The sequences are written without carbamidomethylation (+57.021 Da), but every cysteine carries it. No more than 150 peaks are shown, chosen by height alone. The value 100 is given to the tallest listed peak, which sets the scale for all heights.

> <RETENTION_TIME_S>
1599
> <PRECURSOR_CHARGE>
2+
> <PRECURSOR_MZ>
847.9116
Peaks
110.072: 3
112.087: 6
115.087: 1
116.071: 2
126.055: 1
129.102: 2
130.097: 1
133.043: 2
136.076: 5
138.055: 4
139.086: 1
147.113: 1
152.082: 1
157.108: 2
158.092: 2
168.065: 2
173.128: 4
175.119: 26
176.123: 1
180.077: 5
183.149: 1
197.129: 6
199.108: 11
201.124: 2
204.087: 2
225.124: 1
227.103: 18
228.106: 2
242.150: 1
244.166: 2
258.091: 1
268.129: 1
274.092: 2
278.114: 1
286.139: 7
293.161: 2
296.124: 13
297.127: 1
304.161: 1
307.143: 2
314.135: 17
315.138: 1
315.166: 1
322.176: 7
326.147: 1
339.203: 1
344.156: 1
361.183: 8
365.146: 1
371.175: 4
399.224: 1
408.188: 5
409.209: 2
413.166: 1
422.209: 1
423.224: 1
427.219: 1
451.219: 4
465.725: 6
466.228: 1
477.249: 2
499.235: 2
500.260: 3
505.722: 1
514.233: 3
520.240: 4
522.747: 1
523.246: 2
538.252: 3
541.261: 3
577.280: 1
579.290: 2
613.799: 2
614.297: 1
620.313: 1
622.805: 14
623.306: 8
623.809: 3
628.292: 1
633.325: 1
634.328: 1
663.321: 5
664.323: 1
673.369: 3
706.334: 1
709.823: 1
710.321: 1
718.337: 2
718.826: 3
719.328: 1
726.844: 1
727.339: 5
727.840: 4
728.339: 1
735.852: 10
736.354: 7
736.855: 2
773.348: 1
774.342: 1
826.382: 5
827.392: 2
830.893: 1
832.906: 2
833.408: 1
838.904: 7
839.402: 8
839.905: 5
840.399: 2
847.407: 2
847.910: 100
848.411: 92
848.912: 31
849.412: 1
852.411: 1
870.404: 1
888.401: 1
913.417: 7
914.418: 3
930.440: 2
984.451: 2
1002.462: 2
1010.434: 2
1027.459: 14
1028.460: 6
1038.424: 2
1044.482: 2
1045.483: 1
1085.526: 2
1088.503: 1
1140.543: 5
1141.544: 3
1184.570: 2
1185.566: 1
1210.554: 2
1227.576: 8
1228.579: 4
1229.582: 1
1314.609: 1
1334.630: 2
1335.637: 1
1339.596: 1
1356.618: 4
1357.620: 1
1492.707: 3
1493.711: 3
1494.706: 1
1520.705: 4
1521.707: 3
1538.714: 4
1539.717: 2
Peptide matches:
#1 (pyro)-QLPESLNSYYRGER - 99%
Monoisotopic mass: 1693.8060 Da
Precursor mass error: +1.6 ppm
Backbone bonds with an ion: 10 of 13
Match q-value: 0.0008
Observed mass: 1693.809 Da
Identified fragments: 847.91 precursor^2, 848.41 precursor^2 13C, 848.91 precursor^2 13C2, 175.12 y1, 227.10 PE internal, 314.14 PES internal, 622.81 y10^2, 1027.46 y8-NH3, 296.12 PES-H2O internal, 199.11 PE-CO internal, 735.85 y12^2, 1227.58 y10-NH3, 839.40 precursor-NH3^2, 361.18 y3, 623.31 y10^2 13C, 322.18 b3, 913.42 y7-NH3, 838.90 precursor-H2O^2, 736.35 y12^2 13C, 197.13 a2, 1028.46 y8-NH3 13C, 465.73 y7^2, 112.09 immonium R-NH3, 136.08 immonium Y, 663.32 y5-NH3, 826.38 y6-NH3, 839.91 precursor-NH3^2 13C, 1140.54 y9-NH3, 727.34 y12-NH3^2, 520.24 b5-H2O, 1520.71 b13, 1356.62 y11-NH3, 727.84 y12-NH3^2 13C, 451.22 b4, 1228.58 y10-NH3 13C, 173.13 SL-CO internal, 1521.71 b13 13C, 1492.71 a13, 623.81 y10^2 13C2, 914.42 y7-NH3 13C, 1493.71 a13 13C, 500.26 y4-NH3, 538.25 b5, 1141.54 y9-NH3 13C, 541.26 PESLN internal, 514.23 y8-NH3^2, 579.29 y9^2, 1044.48 y8, 158.09 y1-NH3, 201.12 SL internal, 827.39 y6-NH3 13C, 228.11 PE internal 13C, 1334.63 b11, 736.86 y12^2 13C2, 930.44 y7, 613.80 y10-H2O^2, 157.11 y1-H2O, 840.40 precursor-NH3^2 13C2, 522.75 y8^2, 1357.62 y11-NH3 13C, 176.12 y1 13C, 633.33 b6-H2O, 614.30 y10-H2O^2 13C, 365.15 NSY internal, 315.14 PES internal 13C, 297.13 PES-H2O internal 13C, 427.22 LPES internal, 304.16 y2, 466.23 y7^2 13C, 726.84 y12-H2O^2, 664.32 y5-NH3 13C, 225.12 b2, 344.16 y3-NH3, 849.41 precursor^2 13C3, 852.41 b8, 1335.64 b11 13C, 1229.58 y10-NH3 13C2, 634.33 b6-H2O 13C, 728.34 y12-NH3^2 13C2, 423.22 a4, 315.17 SLN internal, 628.29 PESLNS internal, 1494.71 a13 13C2, 1045.48 y8 13C

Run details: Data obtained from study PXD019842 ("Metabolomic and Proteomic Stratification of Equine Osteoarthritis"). Taxon: Equus caballus. Sample details: material: synovial fluid; extract: ProteoMiner depleted. Protease for the digest: trypsin. The mass spectrometer was Q Exactive.